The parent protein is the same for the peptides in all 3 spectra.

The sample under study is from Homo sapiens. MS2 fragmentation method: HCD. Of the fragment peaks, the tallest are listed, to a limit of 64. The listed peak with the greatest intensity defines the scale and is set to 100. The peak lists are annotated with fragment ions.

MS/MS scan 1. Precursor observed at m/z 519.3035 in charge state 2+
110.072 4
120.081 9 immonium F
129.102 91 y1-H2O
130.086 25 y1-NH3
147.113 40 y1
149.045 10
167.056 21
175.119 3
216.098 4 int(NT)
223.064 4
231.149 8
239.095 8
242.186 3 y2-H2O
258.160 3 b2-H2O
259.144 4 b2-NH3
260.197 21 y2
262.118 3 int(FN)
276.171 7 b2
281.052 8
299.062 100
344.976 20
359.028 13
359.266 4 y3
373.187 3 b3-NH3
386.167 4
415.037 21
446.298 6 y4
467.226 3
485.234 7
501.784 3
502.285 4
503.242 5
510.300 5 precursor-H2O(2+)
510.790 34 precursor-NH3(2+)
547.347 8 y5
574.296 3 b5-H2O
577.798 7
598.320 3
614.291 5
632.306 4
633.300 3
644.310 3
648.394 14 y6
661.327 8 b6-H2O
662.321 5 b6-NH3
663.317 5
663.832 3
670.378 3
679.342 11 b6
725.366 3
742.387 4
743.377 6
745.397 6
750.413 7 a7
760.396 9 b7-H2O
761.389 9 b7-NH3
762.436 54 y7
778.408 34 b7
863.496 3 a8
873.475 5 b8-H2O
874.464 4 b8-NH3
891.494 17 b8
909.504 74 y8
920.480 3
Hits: {"KFNTTSVIK": 0.99}

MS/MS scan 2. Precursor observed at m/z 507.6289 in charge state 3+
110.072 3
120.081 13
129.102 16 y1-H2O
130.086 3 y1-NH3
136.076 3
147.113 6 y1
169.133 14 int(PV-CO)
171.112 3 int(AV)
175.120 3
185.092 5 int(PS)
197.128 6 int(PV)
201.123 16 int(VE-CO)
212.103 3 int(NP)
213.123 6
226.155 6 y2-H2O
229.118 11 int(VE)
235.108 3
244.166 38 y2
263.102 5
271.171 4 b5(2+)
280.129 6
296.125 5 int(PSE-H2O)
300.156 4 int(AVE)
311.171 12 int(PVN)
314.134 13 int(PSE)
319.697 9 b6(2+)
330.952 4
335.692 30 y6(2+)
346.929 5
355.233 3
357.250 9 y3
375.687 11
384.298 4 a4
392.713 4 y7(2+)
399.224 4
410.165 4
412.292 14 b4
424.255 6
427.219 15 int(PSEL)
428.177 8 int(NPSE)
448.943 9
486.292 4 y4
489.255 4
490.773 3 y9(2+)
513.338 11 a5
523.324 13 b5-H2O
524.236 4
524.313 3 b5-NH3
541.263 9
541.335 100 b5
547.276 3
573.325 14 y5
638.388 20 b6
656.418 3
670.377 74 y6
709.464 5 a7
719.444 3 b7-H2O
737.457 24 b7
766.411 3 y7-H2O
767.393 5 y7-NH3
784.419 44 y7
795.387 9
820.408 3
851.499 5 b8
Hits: {"KIAVEPVNPSELPK": 0.99}

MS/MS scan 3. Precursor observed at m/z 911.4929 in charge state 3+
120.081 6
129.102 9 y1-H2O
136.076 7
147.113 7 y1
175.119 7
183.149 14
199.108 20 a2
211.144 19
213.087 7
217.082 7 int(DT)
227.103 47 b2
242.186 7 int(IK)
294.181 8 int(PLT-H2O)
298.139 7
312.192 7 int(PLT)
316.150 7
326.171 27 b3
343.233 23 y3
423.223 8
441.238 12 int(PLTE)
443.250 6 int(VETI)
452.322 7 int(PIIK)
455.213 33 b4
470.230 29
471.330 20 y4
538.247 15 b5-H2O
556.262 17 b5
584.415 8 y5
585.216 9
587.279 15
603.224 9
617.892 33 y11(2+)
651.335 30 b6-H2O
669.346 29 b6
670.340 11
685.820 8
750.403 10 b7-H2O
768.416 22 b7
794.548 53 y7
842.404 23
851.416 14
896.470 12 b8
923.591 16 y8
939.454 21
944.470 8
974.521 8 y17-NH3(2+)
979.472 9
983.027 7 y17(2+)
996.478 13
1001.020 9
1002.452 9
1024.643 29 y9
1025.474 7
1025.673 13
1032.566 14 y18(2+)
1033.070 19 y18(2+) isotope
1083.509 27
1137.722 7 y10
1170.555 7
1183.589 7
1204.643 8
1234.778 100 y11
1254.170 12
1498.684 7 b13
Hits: {"PEVETIVQEEDTQPLTEPIIKPVK": 0.99}
Apparently also in the isolation window: PLKNQDEINKNVMSAFGLTDDQVSGPPSAPAEDR (4+), giving y1 175.119, b2 211.144, y5 587.279, y8 842.404, y9 939.454, y10 996.478, y11 1083.509

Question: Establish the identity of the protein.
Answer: 116 kDa U5 small nuclear ribonucleoprotein component (EFTUD2, Q15029).

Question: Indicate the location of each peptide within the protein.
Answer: PEVETIVQEEDTQPLTEPIIKPVK (75-98), KFNTTSVIK (581-589), KIAVEPVNPSELPK (589-602).

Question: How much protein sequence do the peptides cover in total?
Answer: 46 of 972 residues covered (5%).